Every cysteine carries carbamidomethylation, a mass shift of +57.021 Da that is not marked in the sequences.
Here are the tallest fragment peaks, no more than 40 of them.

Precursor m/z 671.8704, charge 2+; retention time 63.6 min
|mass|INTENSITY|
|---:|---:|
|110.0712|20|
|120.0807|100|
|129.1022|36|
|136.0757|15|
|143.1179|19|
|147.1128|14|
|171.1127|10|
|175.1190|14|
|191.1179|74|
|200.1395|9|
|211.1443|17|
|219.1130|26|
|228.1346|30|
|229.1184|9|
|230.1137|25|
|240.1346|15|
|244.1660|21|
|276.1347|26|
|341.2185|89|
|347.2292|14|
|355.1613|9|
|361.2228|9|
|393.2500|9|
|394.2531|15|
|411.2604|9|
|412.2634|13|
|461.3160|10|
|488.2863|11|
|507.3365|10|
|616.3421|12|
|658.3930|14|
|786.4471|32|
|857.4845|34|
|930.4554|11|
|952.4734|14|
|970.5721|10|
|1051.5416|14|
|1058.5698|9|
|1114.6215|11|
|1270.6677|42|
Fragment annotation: 175.1190 -> y1; 616.3421 -> y5; 786.4471 -> y7; 857.4845 -> y8; 970.5721 -> y9; 1114.6215 -> y11; 229.1184 -> b2; 355.1613 -> b4-H2O
Best match: IN[+0.9840]GSLAGILQAER (98%)
PTMs: deamidation on N2
Calculated mass: 1341.7252 Da
Matched intensity: 15%
Backbone bonds with an ion: 6 of 12
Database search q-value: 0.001
From protein: Probable nicotinate-nucleotide pyrophosphorylase [carboxylating] (nadC, A0A857DFC3)
Protein positions: 85-97
Taxon: Dehalobacter restrictus
Stretches of unproven order: I1-N2, G3-S4, G7-I8, L9-E12

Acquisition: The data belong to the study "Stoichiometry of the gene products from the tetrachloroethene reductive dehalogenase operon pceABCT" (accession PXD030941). The sample was obtained from Dehalobacter restrictus. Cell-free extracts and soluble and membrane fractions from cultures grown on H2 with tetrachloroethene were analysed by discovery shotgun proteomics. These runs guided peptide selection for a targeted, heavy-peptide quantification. The sample was digested using trypsin. The measurements used Orbitrap Exploris 480 as the mass spectrometer and HCD for fragmentation.